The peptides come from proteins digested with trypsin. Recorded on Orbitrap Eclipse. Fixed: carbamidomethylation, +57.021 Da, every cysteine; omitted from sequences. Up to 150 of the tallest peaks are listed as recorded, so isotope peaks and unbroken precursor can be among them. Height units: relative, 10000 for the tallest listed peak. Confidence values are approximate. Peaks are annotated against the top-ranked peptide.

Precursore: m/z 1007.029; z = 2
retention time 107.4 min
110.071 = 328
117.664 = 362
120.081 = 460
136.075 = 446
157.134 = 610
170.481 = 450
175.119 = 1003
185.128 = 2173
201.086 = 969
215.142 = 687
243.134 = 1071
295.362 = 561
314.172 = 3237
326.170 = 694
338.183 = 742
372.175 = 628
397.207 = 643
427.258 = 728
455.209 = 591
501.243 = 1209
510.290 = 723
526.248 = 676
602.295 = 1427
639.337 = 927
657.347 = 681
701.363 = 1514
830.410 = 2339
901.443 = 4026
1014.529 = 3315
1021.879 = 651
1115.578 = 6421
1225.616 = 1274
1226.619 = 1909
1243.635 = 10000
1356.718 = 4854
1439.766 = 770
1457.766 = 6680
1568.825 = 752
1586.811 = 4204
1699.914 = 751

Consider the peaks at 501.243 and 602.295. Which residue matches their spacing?
Observed difference: 101.052. Matching residue: threonine (T). Residue mass: 101.048.

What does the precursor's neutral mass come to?
With 1.00728 as the proton mass, (m/z − 1.00728) × 2 = 2012.043 Da.

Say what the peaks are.
* 1243.64 = y10
* 1457.77 = y12
* 1115.58 = y9
* 1356.72 = y11
* 1586.81 = y13
* 901.44 = y7
* 1014.53 = y8
* 314.17 = b3
* 830.41 = y6
* 185.13 = b2
* 1226.62 = y10-NH3
* 701.36 = y5
* 602.30 = y4
* 1225.62 = y10-H2O
* 501.24 = y3
* 243.13 = int. EL
* 175.12 = y1
* 201.09 = int. AE
* 639.34 = b6-H2O
* 1439.77 = y12-H2O
* 338.18 = y2
* 427.26 = b4
* 657.35 = b6
* 372.18 = int. ELE
* 157.13 = a2
* 136.08 = imm. Y

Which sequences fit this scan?
LAELETLQTLAEVTYYR
ID confidence: 99%